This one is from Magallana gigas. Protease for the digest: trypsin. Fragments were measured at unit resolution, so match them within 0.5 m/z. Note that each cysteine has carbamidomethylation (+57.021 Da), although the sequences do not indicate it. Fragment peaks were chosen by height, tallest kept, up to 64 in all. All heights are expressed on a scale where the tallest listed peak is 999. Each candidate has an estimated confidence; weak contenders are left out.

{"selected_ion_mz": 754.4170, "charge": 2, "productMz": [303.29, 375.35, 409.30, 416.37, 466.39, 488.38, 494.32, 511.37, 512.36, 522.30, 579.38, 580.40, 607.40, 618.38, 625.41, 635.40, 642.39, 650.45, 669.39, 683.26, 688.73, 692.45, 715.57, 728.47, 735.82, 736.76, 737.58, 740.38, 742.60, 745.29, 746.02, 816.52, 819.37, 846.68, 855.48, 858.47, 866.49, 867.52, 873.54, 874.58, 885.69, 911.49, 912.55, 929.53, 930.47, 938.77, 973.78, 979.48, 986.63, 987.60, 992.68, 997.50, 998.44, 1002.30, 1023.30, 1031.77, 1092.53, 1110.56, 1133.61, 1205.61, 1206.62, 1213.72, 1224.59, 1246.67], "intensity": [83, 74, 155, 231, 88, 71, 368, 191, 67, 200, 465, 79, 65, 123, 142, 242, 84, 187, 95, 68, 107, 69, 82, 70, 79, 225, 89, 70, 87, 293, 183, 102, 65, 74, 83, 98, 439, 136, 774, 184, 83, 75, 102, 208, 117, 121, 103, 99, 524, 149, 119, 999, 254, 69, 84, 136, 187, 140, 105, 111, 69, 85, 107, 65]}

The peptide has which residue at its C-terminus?
That is lysine (K).

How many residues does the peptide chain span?
Residues: 13.

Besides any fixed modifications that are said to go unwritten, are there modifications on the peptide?
No reportable modification.

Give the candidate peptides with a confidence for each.
#1 MYNILGTNLIIDK, probability 90%

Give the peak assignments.
- y(3), 375.35
- b(3), 409.30
- y(4), 488.38
- b(4), 522.30
- b(5)-NH3, 618.38
- b(5), 635.40
- b(6), 692.45
- y(6), 715.57
- y(7), 816.52
- y(8), 873.54
- y(8) isotope, 874.58
- y(9), 986.63
- y(9) isotope, 987.60
- b(10), 1133.61
- y(11), 1213.72
- b(11), 1246.67

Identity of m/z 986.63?
At m/z 986.63 the ion is y(9), which denotes the last 9 residues (LGTNLIIDK), charge 1+.

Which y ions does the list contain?
y3, y4, y6, y7, y8, y9 and y11.

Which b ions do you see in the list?
b3, b4, b5, b6, b10 and b11.